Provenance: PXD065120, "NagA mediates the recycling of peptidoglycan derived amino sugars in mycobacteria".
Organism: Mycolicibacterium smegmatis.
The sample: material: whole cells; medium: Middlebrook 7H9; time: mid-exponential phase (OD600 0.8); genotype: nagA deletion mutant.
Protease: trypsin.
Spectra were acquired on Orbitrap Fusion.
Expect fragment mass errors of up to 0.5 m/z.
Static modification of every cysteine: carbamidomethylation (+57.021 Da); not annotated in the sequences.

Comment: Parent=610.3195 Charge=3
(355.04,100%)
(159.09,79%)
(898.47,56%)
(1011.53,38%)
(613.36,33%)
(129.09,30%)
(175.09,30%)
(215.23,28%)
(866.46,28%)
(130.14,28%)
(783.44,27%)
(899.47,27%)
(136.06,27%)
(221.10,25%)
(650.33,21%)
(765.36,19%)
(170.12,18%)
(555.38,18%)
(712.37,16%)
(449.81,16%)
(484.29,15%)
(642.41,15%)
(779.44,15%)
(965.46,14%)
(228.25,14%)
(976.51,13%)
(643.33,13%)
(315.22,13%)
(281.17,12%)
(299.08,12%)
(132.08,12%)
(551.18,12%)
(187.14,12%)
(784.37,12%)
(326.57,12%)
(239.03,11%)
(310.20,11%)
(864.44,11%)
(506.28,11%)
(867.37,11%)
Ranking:
1. KDPDVPLVVSEVNFDR (confidence 99%)
Modified residues: none | Calculated monoisotopic mass: 1827.9367 Da | Organism: Mycolicibacterium smegmatis | Neutral mass: 1827.937 Da | Order taken from the database: K1-V5, N13-D15
Interpreted peaks:
ion	m/z
y(1)	175.09
y(4)	551.18
y(5)	650.33
y(6)	779.44
y(7)	866.46
y(8)	965.46
b(5)	555.38
b(6)++	326.57
b(7)	765.36
b(8)	864.44
y(7) isotope	867.37